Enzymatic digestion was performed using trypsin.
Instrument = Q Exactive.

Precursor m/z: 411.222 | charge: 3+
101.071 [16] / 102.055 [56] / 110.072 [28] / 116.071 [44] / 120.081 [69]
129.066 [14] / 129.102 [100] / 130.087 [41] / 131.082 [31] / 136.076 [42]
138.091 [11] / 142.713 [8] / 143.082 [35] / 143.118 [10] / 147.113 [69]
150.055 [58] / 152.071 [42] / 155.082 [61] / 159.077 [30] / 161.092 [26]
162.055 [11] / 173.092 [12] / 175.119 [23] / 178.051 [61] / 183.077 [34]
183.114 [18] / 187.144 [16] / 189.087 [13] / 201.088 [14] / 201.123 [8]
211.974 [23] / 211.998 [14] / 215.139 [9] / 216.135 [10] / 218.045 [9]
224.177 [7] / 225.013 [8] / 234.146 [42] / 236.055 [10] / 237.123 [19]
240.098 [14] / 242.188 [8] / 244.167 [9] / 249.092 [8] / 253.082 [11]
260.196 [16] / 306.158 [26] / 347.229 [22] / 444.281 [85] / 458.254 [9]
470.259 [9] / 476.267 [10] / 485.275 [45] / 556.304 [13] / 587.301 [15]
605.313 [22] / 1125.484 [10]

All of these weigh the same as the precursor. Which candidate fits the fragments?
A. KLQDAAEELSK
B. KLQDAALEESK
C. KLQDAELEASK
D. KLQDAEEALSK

Option A. Ion types: b and y; matched: 8 for A, 6 for B, 5 for C and 6 for D.

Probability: 99%
Fragment assignments: 147.11: y1+, 234.15: y2+, 347.23: y3+, 476.27: y4+, 605.31: y5+, 242.19: b2+, 485.28: b4+, 556.30: b5+, 129.10: y1-H2O+, 130.09: y1-NH3+, 216.14: y2-H2O+, 458.25: y4-H2O+, 587.30: y5-H2O+, 224.18: b2-H2O+, 101.07: immonium Q, 102.06: immonium E